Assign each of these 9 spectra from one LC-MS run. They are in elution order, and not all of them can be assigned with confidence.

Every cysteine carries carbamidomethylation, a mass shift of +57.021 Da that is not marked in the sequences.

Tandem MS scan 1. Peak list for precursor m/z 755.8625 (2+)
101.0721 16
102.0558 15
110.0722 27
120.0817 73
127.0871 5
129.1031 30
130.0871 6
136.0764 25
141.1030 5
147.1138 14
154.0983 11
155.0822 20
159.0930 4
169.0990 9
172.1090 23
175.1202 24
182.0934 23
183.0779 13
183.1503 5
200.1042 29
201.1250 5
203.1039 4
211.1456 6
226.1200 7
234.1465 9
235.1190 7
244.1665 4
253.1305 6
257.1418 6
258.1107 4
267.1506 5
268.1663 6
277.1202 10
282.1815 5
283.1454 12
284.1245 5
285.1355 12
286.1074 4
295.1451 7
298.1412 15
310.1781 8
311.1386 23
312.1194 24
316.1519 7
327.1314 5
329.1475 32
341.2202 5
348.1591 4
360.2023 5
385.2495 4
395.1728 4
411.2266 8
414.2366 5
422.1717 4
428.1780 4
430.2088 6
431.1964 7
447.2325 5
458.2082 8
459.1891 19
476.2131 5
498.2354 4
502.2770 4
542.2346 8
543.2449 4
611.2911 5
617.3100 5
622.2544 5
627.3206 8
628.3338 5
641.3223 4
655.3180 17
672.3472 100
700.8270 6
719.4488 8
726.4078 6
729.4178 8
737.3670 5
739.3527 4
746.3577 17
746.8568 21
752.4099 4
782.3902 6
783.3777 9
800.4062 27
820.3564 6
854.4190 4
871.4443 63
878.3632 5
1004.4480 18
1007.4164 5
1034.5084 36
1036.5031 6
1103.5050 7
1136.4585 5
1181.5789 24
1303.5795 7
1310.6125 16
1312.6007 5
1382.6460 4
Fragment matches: 175.1202 (y1) | 360.2023 (y3) | 447.2325 (y4) | 672.3472 (y6) | 800.4062 (y7) | 871.4443 (y8) | 1034.5084 (y9) | 1181.5789 (y10) | 1310.6125 (y11) | 200.1042 (b2) | 329.1475 (b3) | 476.2131 (b4) | 430.2088 (y4-NH3) | 655.3180 (y6-NH3) | 782.3902 (y7-H2O) | 783.3777 (y7-NH3) | 854.4190 (y8-NH3) | 182.0934 (b2-H2O) | 183.0779 (b2-NH3) | 311.1386 (b3-H2O) | 312.1194 (b3-NH3) | 458.2082 (b4-H2O) | 459.1891 (b4-NH3) | 622.2544 (b5-NH3) | 101.0721 (a1) | 172.1090 (a2) | 746.3577 (precursor-H2O 2+) | 746.8568 (precursor-NH3 2+) | 226.1200 (internal QP) | 277.1202 (internal EF) | 348.1591 (internal AEF) | 498.2354 (internal PQSGQ) | 102.0558 (imm(E)) | 120.0817 (imm(F)) | 136.0764 (imm(Y))
Peptide matches:
#1 QAEFYAQPQSGQR at M+1 (prob. 99%)
Protein's organism: Candida albicans

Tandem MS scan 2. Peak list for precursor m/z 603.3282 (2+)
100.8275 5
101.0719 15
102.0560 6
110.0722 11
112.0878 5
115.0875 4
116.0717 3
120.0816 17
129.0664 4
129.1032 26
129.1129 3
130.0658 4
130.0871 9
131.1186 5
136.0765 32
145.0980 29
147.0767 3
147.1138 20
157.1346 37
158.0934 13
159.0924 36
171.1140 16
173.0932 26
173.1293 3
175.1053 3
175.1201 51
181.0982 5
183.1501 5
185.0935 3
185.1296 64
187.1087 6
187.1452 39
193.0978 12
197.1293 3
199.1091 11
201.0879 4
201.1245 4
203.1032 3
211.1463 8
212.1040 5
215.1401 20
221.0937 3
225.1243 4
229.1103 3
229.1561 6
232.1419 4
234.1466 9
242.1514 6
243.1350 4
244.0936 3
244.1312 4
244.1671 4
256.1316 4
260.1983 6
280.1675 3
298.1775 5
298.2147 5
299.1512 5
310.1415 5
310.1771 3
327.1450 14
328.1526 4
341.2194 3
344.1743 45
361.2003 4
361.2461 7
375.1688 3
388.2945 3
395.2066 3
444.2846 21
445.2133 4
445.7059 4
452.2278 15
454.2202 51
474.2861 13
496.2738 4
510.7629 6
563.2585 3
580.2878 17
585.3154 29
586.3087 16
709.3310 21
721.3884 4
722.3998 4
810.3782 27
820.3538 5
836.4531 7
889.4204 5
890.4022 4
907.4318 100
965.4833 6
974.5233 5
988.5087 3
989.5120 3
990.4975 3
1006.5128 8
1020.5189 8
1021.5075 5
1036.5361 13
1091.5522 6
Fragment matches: 175.1201 (y1) | 232.1419 (y2) | 395.2066 (y3) | 452.2278 (y4) | 580.2878 (y5) | 709.3310 (y6) | 810.3782 (y7) | 907.4318 (y8) | 454.2202 (y8 2+) | 1020.5189 (y9) | 510.7629 (y9 2+) | 1091.5522 (y10) | 185.1296 (b2) | 298.2147 (b3) | 158.0934 (y1-NH3) | 563.2585 (y5-NH3) | 889.4204 (y8-H2O) | 890.4022 (y8-NH3) | 445.2133 (y8-H2O 2+) | 445.7059 (y8-NH3 2+) | 157.1346 (a2) | 171.1140 (internal PT-CO) | 181.0982 (internal PT-H2O) | 183.1501 (internal LP-CO) | 193.0978 (internal GY-CO) | 199.1091 (internal PT) | 211.1463 (internal LP) | 221.0937 (internal GY) | 310.1415 (internal PTE-H2O) | 328.1526 (internal PTE) | 101.0719 (imm(Q)) | 102.0560 (imm(E)) | 112.0878 (imm(R-NH3)) | 129.1129 (imm(R)) | 136.0765 (imm(Y))
Peptide matches:
#1 LALPTEQGYGR at M+1 (prob. 90%)
Protein's organism: Candida albicans

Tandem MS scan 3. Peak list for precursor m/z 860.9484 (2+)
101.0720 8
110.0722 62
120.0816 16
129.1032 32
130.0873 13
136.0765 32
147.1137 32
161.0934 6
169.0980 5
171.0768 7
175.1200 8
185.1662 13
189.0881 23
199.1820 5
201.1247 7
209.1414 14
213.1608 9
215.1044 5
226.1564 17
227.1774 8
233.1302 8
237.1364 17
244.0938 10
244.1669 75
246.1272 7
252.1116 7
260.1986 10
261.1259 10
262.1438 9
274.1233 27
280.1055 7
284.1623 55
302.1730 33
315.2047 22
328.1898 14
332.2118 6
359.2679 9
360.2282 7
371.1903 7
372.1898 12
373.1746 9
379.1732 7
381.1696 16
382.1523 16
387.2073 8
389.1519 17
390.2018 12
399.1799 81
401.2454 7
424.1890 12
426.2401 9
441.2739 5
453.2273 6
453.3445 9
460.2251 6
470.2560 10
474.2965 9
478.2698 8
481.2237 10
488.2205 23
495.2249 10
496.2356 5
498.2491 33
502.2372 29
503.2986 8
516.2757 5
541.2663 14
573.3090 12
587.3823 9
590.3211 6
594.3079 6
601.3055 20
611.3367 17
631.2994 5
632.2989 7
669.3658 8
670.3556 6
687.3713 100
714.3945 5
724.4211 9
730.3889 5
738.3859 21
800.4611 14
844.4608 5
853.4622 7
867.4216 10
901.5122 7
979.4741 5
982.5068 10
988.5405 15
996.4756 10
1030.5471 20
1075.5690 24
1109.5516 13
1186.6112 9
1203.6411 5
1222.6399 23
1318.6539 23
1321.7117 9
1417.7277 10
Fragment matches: 147.1137 (y1) | 244.1669 (y2) | 315.2047 (y3) | 478.2698 (y4) | 738.3859 (y6) | 996.4756 (y8) | 1109.5516 (y9) | 1222.6399 (y10) | 1321.7117 (y11) | 399.1799 (b3) | 498.2491 (b4) | 611.3367 (b5) | 724.4211 (b6) | 853.4622 (b7) | 982.5068 (b8) | 129.1032 (y1-H2O) | 130.0873 (y1-NH3) | 226.1564 (y2-H2O) | 381.1696 (b3-H2O) | 382.1523 (b3-NH3) | 481.2237 (b4-NH3) | 594.3079 (b5-NH3) | 470.2560 (a4) | 424.1890 (internal PYY) | 495.2249 (internal PYYA) | 110.0722 (imm(H)) | 120.0816 (imm(F)) | 136.0765 (imm(Y))
Peptide matches:
#1 FNHVLLEEPYYAPK at M+1 (prob. 99%)
Protein's organism: Candida albicans

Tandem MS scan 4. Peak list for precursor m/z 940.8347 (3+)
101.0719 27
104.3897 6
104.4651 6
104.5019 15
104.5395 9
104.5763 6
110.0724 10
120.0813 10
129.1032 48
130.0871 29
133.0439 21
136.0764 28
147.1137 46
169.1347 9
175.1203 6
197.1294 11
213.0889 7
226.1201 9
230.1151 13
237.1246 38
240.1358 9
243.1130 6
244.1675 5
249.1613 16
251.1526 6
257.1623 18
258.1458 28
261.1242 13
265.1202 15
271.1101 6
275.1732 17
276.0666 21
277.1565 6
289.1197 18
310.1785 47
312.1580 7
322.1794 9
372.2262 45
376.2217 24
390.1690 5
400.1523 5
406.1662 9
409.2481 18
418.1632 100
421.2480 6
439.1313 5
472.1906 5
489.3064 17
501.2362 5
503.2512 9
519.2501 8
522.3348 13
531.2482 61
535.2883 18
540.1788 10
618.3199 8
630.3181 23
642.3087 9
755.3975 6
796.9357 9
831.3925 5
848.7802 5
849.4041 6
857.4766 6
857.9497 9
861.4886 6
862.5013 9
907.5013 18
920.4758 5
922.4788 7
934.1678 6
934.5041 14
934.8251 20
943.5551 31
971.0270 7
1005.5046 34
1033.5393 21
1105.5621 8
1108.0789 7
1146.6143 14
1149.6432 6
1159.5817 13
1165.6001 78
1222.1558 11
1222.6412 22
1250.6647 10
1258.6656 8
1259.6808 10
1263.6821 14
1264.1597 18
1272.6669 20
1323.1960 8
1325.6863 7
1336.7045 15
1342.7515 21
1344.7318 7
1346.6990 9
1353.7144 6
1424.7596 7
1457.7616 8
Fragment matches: 147.1137 (y1) | 275.1732 (y2) | 376.2217 (y3) | 489.3064 (y4) | 1105.5621 (y9) | 907.5013 (y15 2+) | 277.1565 (b2) | 1005.5046 (b8) | 857.4766 (b14 2+) | 1108.0789 (b18 2+) | 1165.6001 (b19 2+) | 1272.6669 (b21 2+) | 1336.7045 (b22 2+) | 129.1032 (y1-H2O) | 130.0871 (y1-NH3) | 257.1623 (y2-H2O) | 258.1458 (y2-NH3) | 1264.1597 (b21-NH3 2+) | 249.1613 (a2) | 934.1678 (precursor-H2O 3+) | 101.0719 (imm(Q)) | 120.0813 (imm(F)) | 136.0764 (imm(Y)) | 934.5041 (precursor-H2O 3+ iso1)
Peptide matches:
#1 LYQSIERDPILQTRPEQFDITQK at M+2 (prob. 90%)
Protein's organism: Candida albicans

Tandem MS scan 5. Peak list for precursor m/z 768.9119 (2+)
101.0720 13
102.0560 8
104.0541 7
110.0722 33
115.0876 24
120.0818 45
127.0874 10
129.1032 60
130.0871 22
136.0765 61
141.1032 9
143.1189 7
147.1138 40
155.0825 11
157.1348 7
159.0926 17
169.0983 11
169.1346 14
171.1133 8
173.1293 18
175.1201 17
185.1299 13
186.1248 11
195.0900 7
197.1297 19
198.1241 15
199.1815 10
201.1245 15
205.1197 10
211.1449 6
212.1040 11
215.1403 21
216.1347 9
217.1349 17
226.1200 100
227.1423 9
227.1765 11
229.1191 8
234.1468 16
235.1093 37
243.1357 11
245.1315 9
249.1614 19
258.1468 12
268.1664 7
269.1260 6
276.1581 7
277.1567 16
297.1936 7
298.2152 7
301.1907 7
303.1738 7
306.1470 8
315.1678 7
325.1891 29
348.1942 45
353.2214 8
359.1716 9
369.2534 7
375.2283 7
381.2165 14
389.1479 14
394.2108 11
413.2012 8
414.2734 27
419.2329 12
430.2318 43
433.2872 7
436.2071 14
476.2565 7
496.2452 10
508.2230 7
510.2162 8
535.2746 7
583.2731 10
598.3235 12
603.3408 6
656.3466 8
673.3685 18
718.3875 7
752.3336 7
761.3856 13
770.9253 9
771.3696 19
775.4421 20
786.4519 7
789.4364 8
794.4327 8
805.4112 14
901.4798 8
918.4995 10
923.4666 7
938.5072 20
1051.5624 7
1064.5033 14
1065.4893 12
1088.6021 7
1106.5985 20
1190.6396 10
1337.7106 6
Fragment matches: 147.1138 (y1) | 276.1581 (y2) | 375.2283 (y3) | 603.3408 (y5) | 789.4364 (y7) | 1190.6396 (y11) | 1337.7106 (y12) | 197.1297 (b2) | 129.1032 (y1-H2O) | 130.0871 (y1-NH3) | 258.1468 (y2-H2O) | 169.1346 (a2) | 102.0560 (imm(E)) | 120.0818 (imm(F))
Peptide matches:
#1 VPFNTSVSVIDVEK at M+3 (prob. 45%)
#2 VPFN(+0.98)TSVSVIDVEK at M+2 (prob. 30%)

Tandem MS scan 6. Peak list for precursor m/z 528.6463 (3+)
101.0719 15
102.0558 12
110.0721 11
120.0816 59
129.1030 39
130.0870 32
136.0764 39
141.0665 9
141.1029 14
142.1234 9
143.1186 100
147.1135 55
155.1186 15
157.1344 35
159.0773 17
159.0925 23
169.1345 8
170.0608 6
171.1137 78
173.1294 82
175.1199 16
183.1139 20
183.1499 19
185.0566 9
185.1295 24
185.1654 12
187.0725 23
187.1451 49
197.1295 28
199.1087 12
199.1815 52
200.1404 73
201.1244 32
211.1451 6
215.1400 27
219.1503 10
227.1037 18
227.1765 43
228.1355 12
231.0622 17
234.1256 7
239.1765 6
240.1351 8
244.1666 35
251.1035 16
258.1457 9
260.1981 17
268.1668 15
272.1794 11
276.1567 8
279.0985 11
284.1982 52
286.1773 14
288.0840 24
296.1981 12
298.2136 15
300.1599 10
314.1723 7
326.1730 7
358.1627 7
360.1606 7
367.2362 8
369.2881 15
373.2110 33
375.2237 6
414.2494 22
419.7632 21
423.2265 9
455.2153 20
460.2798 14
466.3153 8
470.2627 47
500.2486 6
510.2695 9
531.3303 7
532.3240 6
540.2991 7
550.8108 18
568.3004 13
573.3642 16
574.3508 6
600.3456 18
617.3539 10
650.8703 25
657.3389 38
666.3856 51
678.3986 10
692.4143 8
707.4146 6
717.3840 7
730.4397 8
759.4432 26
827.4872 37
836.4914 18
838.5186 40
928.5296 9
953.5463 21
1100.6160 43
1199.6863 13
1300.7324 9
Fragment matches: 147.1135 (y1) | 276.1567 (y2) | 373.2110 (y3) | 838.5186 (y7) | 419.7632 (y7 2+) | 953.5463 (y8) | 1100.6160 (y9) | 550.8108 (y9 2+) | 1199.6863 (y10) | 600.3456 (y10 2+) | 1300.7324 (y11) | 650.8703 (y11 2+) | 707.4146 (y12 2+) | 171.1137 (b2) | 284.1982 (b3) | 129.1030 (y1-H2O) | 130.0870 (y1-NH3) | 258.1457 (y2-H2O) | 367.2362 (b4-H2O) | 143.1186 (a2) | 268.1668 (internal AIT-H2O) | 286.1773 (internal AIT) | 466.3153 (internal VRPL) | 102.0558 (imm(E)) | 120.0816 (imm(F))
Peptide matches:
#1 VAITVFDVRPLPEK (prob. 98%)
Protein's organism: Candida albicans

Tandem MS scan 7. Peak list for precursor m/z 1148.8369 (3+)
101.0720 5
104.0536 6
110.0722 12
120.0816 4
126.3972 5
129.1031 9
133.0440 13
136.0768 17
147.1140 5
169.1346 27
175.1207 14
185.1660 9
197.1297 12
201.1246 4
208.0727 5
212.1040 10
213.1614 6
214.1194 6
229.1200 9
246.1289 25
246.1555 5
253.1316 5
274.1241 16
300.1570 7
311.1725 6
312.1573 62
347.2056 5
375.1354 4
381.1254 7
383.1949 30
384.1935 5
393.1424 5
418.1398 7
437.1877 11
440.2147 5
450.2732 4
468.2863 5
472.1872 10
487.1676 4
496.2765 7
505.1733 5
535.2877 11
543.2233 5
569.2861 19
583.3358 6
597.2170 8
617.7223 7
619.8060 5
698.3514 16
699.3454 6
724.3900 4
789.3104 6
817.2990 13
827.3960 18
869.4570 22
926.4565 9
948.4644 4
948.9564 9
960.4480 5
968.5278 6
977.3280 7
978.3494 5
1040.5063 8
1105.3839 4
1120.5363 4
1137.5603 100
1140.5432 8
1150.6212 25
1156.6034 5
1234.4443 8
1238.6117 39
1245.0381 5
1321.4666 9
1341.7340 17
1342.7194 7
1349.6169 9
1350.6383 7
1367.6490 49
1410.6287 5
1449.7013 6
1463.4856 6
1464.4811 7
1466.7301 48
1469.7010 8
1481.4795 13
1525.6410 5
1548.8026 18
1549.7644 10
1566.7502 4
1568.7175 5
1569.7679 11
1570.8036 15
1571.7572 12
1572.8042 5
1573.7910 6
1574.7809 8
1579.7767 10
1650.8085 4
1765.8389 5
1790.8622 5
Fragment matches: 175.1207 (y1) | 347.2056 (y3) | 535.2877 (y5) | 698.3514 (y6) | 827.3960 (y7) | 926.4565 (y8) | 1040.5063 (y9) | 1137.5603 (y10) | 569.2861 (y10 2+) | 1238.6117 (y11) | 619.8060 (y11 2+) | 1367.6490 (y12) | 1466.7301 (y13) | 1579.7767 (y14) | 1650.8085 (y15) | 1765.8389 (y16) | 274.1241 (b2) | 437.1877 (b3) | 597.2170 (b4) | 817.2990 (b6) | 977.3280 (b7) | 1105.3839 (b8) | 1234.4443 (b9) | 1321.4666 (b10) | 1481.4795 (b11) | 1120.5363 (y10-NH3) | 1349.6169 (y12-H2O) | 1350.6383 (y12-NH3) | 1449.7013 (y13-NH3) | 1463.4856 (b11-H2O) | 1464.4811 (b11-NH3) | 133.0440 (a1) | 246.1289 (a2) | 789.3104 (a6) | 169.1346 (internal PV-CO) | 185.1660 (internal IV-CO) | 197.1297 (internal PV) | 201.1246 (internal VE-CO) | 212.1040 (internal PN) | 213.1614 (internal IV) | 214.1194 (internal NV) | 229.1200 (internal VE) | 300.1570 (internal DAI) | 311.1725 (internal PNV) | 312.1573 (internal PVD) | 381.1254 (internal YCG) | 383.1949 (internal PVDA) | 418.1398 (internal CQE) | 440.2147 (internal PNVE) | 472.1872 (internal CPVD) | 496.2765 (internal PVDAI) | 505.1733 (internal CQES) | 101.0720 (imm(Q)) | 136.0768 (imm(Y))
Peptide matches:
#1 CIYCGYCQESCPVDAIVETPNVEYSTATR at M+2 (prob. 99%)
Protein's organism: Candida albicans

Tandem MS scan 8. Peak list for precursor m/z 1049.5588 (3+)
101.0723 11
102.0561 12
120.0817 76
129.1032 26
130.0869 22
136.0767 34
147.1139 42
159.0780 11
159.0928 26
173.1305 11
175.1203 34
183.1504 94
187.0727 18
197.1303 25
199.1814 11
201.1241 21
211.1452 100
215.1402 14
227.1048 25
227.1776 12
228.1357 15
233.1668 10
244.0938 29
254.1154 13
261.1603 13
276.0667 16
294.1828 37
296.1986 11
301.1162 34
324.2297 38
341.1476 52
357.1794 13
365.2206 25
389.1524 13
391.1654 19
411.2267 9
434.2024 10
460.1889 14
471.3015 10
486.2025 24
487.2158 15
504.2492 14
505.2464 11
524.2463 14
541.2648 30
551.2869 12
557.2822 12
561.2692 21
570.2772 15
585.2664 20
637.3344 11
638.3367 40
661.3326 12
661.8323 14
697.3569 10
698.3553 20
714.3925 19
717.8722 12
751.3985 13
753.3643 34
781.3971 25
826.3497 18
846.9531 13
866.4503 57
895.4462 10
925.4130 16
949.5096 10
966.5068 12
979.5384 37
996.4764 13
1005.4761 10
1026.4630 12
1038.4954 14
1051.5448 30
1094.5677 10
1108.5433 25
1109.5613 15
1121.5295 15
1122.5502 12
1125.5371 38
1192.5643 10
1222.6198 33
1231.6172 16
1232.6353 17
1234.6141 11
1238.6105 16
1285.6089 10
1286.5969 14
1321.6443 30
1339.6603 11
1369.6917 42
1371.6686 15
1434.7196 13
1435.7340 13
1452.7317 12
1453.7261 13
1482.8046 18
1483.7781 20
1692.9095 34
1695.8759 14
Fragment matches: 147.1139 (y1) | 294.1828 (y2) | 365.2206 (y3) | 638.3367 (y5) | 753.3643 (y6) | 866.4503 (y7) | 979.5384 (y8) | 1222.6198 (y10) | 1369.6917 (y11) | 1692.9095 (y14) | 846.9531 (y14 2+) | 201.1241 (b2) | 541.2648 (b5) | 751.3985 (b7) | 1026.4630 (b9) | 1125.5371 (b10) | 1238.6105 (b11) | 1339.6603 (b12) | 1452.7317 (b13) | 129.1032 (y1-H2O) | 130.0869 (y1-NH3) | 1321.6443 (b12-H2O) | 1435.7340 (b13-NH3) | 173.1305 (a2) | 324.2297 (internal LPI) | 341.1476 (internal PEN) | 357.1794 (internal NEI) | 389.1524 (internal ICD) | 391.1654 (internal FNE) | 460.1889 (internal DCLA) | 471.3015 (internal PIIF) | 486.2025 (internal PICD) | 504.2492 (internal IFNE) | 551.2869 (internal PENPI) | 698.3553 (internal PICDVI) | 102.0561 (imm(E)) | 120.0817 (imm(F)) | 1453.7261 (b13 iso1)
Peptide matches:
#1 LSPENPICDVITLPIIFNEIIDCLAFK at M+2 (prob. 99%)
Protein's organism: Candida albicans

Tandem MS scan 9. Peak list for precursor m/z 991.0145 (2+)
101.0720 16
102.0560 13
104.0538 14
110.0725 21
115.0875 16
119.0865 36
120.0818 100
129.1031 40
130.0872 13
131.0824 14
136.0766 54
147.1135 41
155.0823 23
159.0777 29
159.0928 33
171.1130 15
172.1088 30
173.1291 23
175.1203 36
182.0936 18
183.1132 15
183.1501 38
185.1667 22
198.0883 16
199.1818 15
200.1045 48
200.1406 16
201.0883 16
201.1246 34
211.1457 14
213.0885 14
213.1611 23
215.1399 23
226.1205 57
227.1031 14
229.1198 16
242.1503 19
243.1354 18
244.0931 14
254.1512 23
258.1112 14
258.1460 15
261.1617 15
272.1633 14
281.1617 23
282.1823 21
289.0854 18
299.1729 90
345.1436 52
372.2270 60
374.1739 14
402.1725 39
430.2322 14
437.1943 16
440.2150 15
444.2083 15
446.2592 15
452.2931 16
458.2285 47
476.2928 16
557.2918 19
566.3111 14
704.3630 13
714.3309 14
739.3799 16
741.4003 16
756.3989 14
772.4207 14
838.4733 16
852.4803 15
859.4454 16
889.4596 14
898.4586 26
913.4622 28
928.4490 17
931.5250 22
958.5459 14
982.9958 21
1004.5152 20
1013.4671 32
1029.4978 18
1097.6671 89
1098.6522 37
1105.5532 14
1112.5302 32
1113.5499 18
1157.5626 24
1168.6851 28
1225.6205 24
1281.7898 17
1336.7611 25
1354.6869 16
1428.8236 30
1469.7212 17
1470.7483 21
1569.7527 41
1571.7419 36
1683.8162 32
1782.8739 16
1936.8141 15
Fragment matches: no assignments
Peptide matches: unknown

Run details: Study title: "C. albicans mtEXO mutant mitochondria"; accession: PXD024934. The sample comes from Candida albicans. Recorded for this sample: material: isolated mitochondria; extract: FASP trypsin digest. Digestion protease: trypsin. Note that the data were acquired on LTQ Orbitrap Elite with HCD fragmentation.